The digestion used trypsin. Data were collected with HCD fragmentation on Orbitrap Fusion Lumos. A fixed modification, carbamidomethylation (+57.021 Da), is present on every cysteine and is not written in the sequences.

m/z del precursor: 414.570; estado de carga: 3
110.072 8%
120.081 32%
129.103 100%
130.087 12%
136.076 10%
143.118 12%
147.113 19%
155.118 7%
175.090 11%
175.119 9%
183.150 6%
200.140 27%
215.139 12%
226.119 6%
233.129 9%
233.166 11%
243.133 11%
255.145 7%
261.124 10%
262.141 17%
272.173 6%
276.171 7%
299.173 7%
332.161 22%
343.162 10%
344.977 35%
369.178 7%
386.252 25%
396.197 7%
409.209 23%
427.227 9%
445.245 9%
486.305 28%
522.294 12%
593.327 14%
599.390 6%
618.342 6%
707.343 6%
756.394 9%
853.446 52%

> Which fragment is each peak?
* 147.11 = y1 +K
* 262.14 = y2 +D
* 409.21 = y3 +F
* 522.29 = y4 +L
* 593.33 = y5 +A
* 756.39 = y6 +Y
* 853.45 = y7 +P
* 427.23 = y7²⁺
* 486.31 = b4
* 129.10 = y1-H2O
* 130.09 = y1-NH3
* 233.17 = a2
* 332.16 = int. PYA
* 445.25 = int. PYAL
* 707.34 = int. PYALFD
* 120.08 = F immonium
* 136.08 = Y immonium

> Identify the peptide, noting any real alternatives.
LFKPYALFDK - high, 99%

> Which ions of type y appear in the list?
y1, y2, y3, y4, y5, y6 and y7.

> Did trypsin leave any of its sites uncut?
Missed cleavages: none.

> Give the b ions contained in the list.
b4.

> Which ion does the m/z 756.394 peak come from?
The signal at m/z 756.394 is annotated y6: the last 6 residues (YALFDK), charge 1+.